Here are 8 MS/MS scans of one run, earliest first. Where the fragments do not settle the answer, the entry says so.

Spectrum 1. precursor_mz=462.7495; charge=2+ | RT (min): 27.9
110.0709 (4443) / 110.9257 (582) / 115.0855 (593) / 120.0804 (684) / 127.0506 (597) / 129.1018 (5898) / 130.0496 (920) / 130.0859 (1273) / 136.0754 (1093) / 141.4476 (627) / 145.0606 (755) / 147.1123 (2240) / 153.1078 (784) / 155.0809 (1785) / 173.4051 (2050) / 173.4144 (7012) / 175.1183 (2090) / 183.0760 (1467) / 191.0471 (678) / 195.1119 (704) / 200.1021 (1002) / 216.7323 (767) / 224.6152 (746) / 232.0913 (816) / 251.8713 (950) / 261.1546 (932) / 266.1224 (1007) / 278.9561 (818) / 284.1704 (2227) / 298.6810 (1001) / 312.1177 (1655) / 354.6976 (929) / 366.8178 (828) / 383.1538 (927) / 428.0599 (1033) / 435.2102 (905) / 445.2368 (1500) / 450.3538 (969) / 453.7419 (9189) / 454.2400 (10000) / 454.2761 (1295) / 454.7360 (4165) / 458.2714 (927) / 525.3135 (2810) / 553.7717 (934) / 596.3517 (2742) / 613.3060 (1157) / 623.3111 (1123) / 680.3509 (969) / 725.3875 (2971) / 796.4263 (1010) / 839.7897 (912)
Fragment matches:
147.1123: y1 +K
284.1704: y2 +H
454.2761: y4 +GL
525.3135: y5 +A
596.3517: y6 +A
298.6810: y6^2
725.3875: y7 +E
796.4263: y8 +A
200.1021: b2 +QA
129.1018: y1-18
130.0859: y1-17
183.0760: b2-17
312.1177: b3-17
383.1538: b4-17
623.3111: b7-18
453.7419: prec-18^2
454.2400: prec-17^2
110.0709: imm. H
Peptide: QAEAAGLHK [almost certain, 99%]
Formula: C39H65N13O13 | Share of listed intensity explained: 56% | Backbone bonds with an ion: 7 of 8 | Observed mass: 923.484 Da

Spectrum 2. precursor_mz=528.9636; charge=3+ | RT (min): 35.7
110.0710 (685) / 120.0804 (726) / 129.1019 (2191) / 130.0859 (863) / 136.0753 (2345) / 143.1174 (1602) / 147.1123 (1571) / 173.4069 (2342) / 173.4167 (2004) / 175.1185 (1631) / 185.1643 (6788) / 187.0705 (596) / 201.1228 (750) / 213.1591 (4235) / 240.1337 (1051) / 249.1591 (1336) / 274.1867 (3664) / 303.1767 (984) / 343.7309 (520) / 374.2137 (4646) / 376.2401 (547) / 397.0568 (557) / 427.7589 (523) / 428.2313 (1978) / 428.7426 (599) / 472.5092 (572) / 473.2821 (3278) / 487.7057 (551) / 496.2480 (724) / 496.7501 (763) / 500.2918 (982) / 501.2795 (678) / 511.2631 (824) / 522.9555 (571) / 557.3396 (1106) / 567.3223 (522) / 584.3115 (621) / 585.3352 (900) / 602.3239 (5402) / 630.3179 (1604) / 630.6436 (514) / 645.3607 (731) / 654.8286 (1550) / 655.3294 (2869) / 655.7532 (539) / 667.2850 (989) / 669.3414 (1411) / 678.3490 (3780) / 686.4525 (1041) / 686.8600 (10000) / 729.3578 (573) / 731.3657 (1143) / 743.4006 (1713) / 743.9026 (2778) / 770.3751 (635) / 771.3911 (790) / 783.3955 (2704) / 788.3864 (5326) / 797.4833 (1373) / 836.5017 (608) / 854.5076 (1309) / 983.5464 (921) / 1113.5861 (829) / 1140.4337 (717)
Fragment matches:
175.1185: y1 +R
303.1767: y2 +Q
374.2137: y3 +A
473.2821: y4 +V
602.3239: y5 +E
731.3657: y6 +E
788.3864: y7 +G
630.3179: y11^2
686.8600: y12^2 +L
743.4006: y13^2 +I
213.1591: b2 +VI
797.4833: b7
854.5076: b8 +G
427.7589: b8^2
983.5464: b9 +E
584.3115: y5-18
770.3751: y7-18
678.3490: y12-17^2
836.5017: b8-18
185.1643: a2
522.9555: prec-18^3
187.0705: GE internal
743.9026: y13^2 iso1
Peptide: VILK[Methyl]NSQGEEVAQR [highly likely, 85%]; else another sequence or form [less likely, 15%]
Formula: C67H117N21O23 | Share of listed intensity explained: 56% | Backbone bonds with an ion: 10 of 13 | Observed mass: 1583.869 Da

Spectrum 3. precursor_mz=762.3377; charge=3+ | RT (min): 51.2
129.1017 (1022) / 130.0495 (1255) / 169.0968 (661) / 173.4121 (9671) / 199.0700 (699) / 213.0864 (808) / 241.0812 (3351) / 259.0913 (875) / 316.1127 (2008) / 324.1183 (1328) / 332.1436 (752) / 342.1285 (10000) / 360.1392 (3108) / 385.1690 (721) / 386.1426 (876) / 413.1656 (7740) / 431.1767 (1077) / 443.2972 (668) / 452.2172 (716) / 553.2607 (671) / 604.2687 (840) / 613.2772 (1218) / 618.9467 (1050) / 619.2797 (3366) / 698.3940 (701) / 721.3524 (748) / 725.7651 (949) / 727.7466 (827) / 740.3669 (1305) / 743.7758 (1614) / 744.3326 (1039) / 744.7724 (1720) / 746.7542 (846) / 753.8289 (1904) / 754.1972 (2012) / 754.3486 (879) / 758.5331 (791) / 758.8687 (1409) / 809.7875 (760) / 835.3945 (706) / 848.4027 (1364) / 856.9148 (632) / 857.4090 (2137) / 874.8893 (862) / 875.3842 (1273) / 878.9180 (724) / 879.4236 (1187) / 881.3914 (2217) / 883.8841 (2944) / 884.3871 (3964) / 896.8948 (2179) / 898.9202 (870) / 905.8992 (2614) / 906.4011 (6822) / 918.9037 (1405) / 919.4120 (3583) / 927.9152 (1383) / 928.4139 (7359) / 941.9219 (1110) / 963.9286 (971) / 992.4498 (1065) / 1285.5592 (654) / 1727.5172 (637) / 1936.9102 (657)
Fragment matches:
881.3914: y8
898.9202: y16^2
360.1392: b3 +ETE
129.1017: y1-18
213.0864: b2-18
342.1285: b3-18
332.1436: a3
Peptide: ETEQPEETFPNTETNGEFGK isolated at M+1 [about even, 50%]; else another sequence or form [about even, 50%]
Observed mass: 2283.991 Da (M+1 peak)

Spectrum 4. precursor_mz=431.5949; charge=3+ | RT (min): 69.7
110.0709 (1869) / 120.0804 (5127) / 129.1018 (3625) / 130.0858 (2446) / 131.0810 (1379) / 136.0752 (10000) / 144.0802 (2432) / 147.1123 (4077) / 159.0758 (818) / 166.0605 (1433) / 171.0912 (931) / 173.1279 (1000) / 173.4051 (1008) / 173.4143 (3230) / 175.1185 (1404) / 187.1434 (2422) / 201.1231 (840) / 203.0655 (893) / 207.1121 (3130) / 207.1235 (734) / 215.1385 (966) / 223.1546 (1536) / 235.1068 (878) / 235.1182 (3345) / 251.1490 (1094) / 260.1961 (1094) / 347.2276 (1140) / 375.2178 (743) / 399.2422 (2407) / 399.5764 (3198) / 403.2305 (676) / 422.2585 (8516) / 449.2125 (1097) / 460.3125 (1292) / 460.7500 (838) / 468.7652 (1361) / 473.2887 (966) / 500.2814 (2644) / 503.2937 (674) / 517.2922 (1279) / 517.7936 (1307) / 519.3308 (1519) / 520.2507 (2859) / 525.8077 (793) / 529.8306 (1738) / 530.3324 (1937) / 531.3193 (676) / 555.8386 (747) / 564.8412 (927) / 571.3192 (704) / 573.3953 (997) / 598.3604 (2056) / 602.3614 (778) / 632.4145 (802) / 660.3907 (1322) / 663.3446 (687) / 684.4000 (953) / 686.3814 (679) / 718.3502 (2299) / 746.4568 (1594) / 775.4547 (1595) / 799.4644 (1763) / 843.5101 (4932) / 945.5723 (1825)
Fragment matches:
147.1123: y1 +K
260.1961: y2 +I
187.1434: y3^2 +L
945.5723: y8
473.2887: y8^2
529.8306: y9^2 +I
598.3604: y10^2 +H
399.2422: y10^3
235.1182: b2 +PH
460.7500: b8^2
517.2922: b9^2 +L
129.1018: y1-18
130.0858: y1-17
207.1235: a2
110.0709: imm. H
399.5764: y10^3 iso1
517.7936: b9^2 iso1
530.3324: y9^2 iso1
Peptide: PHITSDRLLIK [almost certain, 99%]
Formula: C58H101N17O16 | Share of listed intensity explained: 31% | Backbone bonds with an ion: 6 of 10 | Observed mass: 1291.763 Da

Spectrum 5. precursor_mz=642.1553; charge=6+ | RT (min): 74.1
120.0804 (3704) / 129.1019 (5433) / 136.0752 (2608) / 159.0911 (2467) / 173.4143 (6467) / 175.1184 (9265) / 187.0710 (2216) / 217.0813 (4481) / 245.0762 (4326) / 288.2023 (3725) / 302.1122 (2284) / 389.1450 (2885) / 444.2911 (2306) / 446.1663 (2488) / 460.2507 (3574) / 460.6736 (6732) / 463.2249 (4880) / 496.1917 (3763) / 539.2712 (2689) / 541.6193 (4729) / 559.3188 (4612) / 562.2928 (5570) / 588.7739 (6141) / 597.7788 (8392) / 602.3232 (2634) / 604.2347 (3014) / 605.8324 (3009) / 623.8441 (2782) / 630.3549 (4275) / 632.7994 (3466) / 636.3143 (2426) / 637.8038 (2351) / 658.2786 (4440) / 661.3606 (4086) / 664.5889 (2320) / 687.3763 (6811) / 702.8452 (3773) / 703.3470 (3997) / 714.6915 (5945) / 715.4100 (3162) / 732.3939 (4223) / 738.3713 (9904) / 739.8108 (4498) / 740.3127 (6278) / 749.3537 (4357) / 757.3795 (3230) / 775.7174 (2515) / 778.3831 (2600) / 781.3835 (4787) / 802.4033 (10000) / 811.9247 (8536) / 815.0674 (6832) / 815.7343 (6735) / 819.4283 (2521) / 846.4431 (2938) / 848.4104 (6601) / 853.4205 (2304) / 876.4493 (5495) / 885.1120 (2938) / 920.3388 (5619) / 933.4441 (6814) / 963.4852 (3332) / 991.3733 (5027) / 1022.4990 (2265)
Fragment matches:
175.1184: y1 +R
444.2911: y4 +GLV
630.3549: y6 +GE
811.9247: y16^2
541.6193: y16^3
714.6915: y21^3
738.3713: y22^3 +A
781.3835: y23^3 +E
815.0674: y24^3 +T
885.1120: y26^3 +PL
245.0762: b2 +DE
749.3537: b7
597.7788: b11^2
702.8452: b13^2 +PL
588.7739: b11-18^2
217.0813: a2
159.0911: imm. W
703.3470: b13^2 iso1
Peptide: DEAKAPHWTSAPLTEASAHSHPPEIKDQGGAGEGLVR isolated at M+1 [highly likely, 90%]
Formula: C166H256N50O56 | Share of listed intensity explained: 34% | Backbone bonds with an ion: 11 of 36 | Observed mass: 3846.888 Da (M+1 peak)

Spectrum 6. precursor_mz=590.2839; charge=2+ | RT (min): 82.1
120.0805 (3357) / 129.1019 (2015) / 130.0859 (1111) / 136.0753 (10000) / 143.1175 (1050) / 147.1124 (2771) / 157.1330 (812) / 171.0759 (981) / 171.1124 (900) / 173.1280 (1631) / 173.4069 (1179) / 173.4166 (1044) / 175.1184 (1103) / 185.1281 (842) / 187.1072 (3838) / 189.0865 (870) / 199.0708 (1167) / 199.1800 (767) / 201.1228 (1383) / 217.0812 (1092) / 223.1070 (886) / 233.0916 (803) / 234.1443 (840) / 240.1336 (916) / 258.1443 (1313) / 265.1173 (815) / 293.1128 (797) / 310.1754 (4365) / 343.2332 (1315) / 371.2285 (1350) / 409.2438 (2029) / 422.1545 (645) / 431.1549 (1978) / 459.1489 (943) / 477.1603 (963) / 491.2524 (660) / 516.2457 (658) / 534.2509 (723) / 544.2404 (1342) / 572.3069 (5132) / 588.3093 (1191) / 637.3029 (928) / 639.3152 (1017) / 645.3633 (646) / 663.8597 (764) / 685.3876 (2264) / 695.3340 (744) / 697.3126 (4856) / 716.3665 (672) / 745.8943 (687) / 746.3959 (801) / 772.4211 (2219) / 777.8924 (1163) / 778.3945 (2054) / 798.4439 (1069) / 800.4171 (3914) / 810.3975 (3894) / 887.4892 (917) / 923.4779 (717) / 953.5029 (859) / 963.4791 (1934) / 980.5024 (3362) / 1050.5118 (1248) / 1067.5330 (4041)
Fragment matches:
147.1124: y1 +K
310.1754: y2 +Y
409.2438: y3 +V
572.3069: y4 +Y
685.3876: y5 +I
800.4171: y6 +S[Formyl]
963.4791: y7 +Y
1050.5118: y8 +S
217.0812: b2 +ES
129.1019: y1-18
130.0859: y1-17
199.0708: b2-18
477.1603: b4-18
189.0865: a2
491.2524: S[Formyl]IYV internal
136.0753: imm. Y
Peptide: ESYS[Formyl]IYVYK [highly likely, 90%]
Formula: C56H78N10O18 | Share of listed intensity explained: 38% | Backbone bonds with an ion: 8 of 8 | Observed mass: 1178.553 Da

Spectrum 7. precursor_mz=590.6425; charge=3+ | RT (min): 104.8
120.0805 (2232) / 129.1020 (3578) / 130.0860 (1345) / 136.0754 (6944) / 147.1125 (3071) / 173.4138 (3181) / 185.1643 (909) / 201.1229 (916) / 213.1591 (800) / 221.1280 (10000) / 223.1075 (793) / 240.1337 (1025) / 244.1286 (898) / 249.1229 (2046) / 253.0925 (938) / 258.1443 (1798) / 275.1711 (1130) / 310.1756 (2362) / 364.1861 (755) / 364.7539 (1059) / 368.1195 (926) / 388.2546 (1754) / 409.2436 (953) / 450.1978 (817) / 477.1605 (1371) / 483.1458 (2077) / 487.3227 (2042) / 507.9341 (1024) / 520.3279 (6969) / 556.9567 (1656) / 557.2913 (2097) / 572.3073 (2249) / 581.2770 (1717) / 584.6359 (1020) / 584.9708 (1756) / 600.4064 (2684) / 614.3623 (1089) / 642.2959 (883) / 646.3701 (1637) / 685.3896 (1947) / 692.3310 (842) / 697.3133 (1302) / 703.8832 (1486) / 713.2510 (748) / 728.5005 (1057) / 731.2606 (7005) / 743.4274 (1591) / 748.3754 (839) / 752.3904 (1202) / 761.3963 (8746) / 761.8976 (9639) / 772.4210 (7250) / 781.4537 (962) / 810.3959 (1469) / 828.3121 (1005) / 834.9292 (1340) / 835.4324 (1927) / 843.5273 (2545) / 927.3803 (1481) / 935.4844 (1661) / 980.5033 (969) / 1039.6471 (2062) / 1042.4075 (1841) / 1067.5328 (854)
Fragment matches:
147.1125: y1 +K
275.1711: y2 +Q
388.2546: y3 +L
487.3227: y4 +V
600.4064: y5 +I
728.5005: y6 +K
364.7539: y6^2
843.5273: y7 +D
1039.6471: y9 +PV
520.3279: y9^2
646.3701: y11^2 +HD
703.8832: y12^2 +D
761.3963: y13^2 +D
507.9341: y13^3
834.9292: y14^2 +F
556.9567: y14^3
249.1229: b2 +TF
731.2606: b6
828.3121: b7 +P
927.3803: b8 +V
1042.4075: b9 +D
642.2959: b11^2 +KI
748.3754: b13^2 +VL
129.1020: y1-18
130.0860: y1-17
258.1443: y2-17
752.3904: y13-18^2
713.2510: b6-18
221.1280: a2
584.6359: prec-18^3
185.1643: IV-28 internal
213.1591: IV internal
244.1286: DK internal
253.0925: DH internal
368.1195: DDH internal
483.1458: DDHD internal
120.0805: imm. F
557.2913: y14^3 iso1
584.9708: prec-18^3 iso1
761.8976: y13^2 iso1
835.4324: y14^2 iso1
Peptide: TFDDHDPVDKIVLQK [almost certain, 99%]
Formula: C79H124N20O26 | Share of listed intensity explained: 70% | Backbone bonds with an ion: 13 of 14 | Observed mass: 1768.906 Da

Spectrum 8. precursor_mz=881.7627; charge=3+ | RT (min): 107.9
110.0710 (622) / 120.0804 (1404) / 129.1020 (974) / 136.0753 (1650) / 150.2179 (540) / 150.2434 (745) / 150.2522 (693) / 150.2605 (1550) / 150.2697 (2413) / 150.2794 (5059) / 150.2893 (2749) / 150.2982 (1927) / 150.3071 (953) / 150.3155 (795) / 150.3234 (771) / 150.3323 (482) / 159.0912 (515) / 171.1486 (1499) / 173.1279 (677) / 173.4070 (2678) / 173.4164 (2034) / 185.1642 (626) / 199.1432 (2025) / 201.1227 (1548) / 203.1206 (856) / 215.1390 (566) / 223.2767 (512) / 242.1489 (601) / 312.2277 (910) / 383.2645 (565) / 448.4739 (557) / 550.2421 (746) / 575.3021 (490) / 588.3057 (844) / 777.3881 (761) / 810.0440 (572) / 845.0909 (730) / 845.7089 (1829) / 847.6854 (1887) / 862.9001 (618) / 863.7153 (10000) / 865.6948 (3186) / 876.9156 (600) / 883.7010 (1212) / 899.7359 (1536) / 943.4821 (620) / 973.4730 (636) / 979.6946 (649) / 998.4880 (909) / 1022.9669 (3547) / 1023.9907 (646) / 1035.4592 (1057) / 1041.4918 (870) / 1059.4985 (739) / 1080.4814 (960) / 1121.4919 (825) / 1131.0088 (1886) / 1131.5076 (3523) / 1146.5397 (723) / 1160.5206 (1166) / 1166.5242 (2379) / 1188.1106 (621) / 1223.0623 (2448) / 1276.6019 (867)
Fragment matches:
550.2421: y4
1035.4592: y8
1022.9669: y18^2
1080.4814: y19^2 +D
1131.0088: y20^2 +T
1166.5242: y21^2 +A
1223.0623: y22^2 +L
199.1432: b2 +VV
312.2277: b3 +L
383.2645: b4 +A
129.1020: y1-18
171.1486: a2
159.0912: imm. W
1131.5076: y20^2 iso1
Peptide: VVLATDPDADRLAAAELQEN[Deamidated]GC[Carbamidomethyl]WK [highly likely, 85%]; else another sequence or form [less likely, 15%]
Formula: C113H179N31O40S | Share of listed intensity explained: 26% | Backbone bonds with an ion: 7 of 23 | Observed mass: 2642.266 Da

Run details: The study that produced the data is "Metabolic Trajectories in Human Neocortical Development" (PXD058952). The sample is from Homo sapiens. Digestion: trypsin. MS2 spectra: HCD, acquired on Orbitrap Fusion.